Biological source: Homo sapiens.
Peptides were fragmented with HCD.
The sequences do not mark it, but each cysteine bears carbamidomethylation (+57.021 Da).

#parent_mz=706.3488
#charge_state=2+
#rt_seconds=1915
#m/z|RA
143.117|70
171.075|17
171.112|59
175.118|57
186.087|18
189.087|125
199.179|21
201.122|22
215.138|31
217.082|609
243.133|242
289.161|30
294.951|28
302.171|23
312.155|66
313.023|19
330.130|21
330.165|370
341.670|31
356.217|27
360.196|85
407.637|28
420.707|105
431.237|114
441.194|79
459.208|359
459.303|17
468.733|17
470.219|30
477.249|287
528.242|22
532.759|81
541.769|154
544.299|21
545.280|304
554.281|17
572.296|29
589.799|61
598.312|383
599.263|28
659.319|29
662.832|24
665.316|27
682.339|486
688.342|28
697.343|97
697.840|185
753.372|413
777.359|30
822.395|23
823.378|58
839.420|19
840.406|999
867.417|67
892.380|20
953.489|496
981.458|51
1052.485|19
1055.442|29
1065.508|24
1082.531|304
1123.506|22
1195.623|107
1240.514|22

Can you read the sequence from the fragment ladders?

Converting the precursor at m/z 706.3488 (2+) to neutral mass gives 1410.683 Da.

Here is the y series, read from the C-terminus and starting from water plus a proton (19.018):
y1 175.118: +156.100 = R
y2 289.161: +114.043 = N
y3 360.196: +71.035 = A
y4 431.237: +71.041 = A
y5 545.280: +114.043 = N
y6 682.339: +137.059 = H
y7 753.372: +71.033 = A
y8 840.406: +87.034 = S
y9 953.489: +113.083 = L/I
y10 1082.531: +129.042 = E
y11 1195.623: +113.092 = L/I
From the last y ion to the intact peptide (MH+): 216.07 = perhaps D + T, or E + S (order unknown)

Starting from a proton (1.007), the b series reads from the N-terminus:
b2 217.082: +216.075 = perhaps D + T, or E + S (order unknown)
b3 330.165: +113.083 = L/I
b4 459.208: +129.043 = E
b5 572.296: +113.088 = L/I
b6 659.319: +87.023 = S
b8 867.417: +208.098 = perhaps A + H (order unknown)
b9 981.458: +114.041 = N
b10 1052.485: +71.027 = A
MH+ - H2O - last b ion: 341.19 = a gap (residues unknown)

These steps get as far as [gap 216.075]LELSAHNAANR, leaving the gaps open. Mass does not tell L from I, so L stands for either.

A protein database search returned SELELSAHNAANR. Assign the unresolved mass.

SE accounts for the 216.075 gap (calc. 216.075).
The whole peptide comes to 1410.685 Da, against 1410.683 measured.

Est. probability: 0.99
Ions assigned:
175.118 → y(1)+
186.087 → int NA
189.087 → a(2)+
201.122 → int LS
215.138 → int EL-CO
217.082 → b(2)+
243.133 → int EL
289.161 → y(2)+
302.171 → a(3)+
312.155 → b(3)-H2O+
330.165 → b(3)+
341.670 → y(6)++
356.217 → int LEL
360.196 → y(3)+
420.707 → y(8)++
431.237 → y(4)+
441.194 → b(4)-H2O+
459.208 → b(4)+
468.733 → y(9)-NH3++
477.249 → y(9)++
532.759 → y(10)-H2O++
541.769 → y(10)++
544.299 → a(5)+
545.280 → y(5)+
554.281 → b(5)-H2O+
572.296 → b(5)+
589.799 → y(11)-NH3++
598.312 → y(11)++
659.319 → b(6)+
662.832 → y(12)++
665.316 → y(6)-NH3+
682.339 → y(6)+
697.343 → parent-H2O++
697.840 → parent-NH3++
753.372 → y(7)+
822.395 → y(8)-H2O+
823.378 → y(8)-NH3+
839.420 → a(8)+
840.406 → y(8)+
867.417 → b(8)+
953.489 → y(9)+
981.458 → b(9)+
1052.485 → b(10)+
1065.508 → y(10)-NH3+
1082.531 → y(10)+
1195.623 → y(11)+